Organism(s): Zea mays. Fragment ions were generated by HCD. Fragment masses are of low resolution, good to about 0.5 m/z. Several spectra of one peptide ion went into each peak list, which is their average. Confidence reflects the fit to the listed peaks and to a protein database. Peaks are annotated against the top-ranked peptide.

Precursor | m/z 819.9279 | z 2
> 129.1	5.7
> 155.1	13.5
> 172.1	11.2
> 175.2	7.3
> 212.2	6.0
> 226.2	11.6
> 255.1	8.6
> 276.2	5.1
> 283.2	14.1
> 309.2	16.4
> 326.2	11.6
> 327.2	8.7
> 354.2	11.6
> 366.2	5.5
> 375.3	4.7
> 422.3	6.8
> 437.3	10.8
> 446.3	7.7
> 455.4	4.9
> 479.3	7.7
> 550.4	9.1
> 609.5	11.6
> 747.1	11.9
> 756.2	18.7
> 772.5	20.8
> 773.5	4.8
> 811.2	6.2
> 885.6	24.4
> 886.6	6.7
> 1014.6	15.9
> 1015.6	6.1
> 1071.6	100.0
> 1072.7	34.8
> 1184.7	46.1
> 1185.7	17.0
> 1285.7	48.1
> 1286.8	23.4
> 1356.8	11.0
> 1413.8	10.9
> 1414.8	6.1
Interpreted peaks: 175.2 -> y1 +R, 276.2 -> y2 +T, 375.3 -> y3 +V, 446.3 -> y4 +A, 609.5 -> y5 +Y, 772.5 -> y6 +Y, 885.6 -> y7 +L, 1014.6 -> y8 +E, 1071.6 -> y9 +G, 1184.7 -> y10 +L, 1285.7 -> y11 +T, 1356.8 -> y12 +A, 1413.8 -> y13 +G, 756.2 -> y14++ +P, 129.1 -> b2 +AG, 226.2 -> b3 +P, 283.2 -> b4 +G, 354.2 -> b5 +A, 455.4 -> b6 +T, 747.1 -> y14-H2O++, 437.3 -> b6-H2O, 550.4 -> b7-H2O, 255.1 -> a4, 326.2 -> a5, 811.2 -> precursor-H2O++, 773.5 -> y6 13C, 886.6 -> y7 13C, 1015.6 -> y8 13C, 1072.7 -> y9 13C, 1185.7 -> y10 13C, 1286.8 -> y11 13C, 1414.8 -> y13 13C
Peptide: AGPGATLGELYYAVTR
Estimated probability: 0.99
PTMs: none
Theoretical neutral mass: 1637.8413 Da
Backbone bonds with an ion: 14 of 15
Stretches of unproven order: A1-G2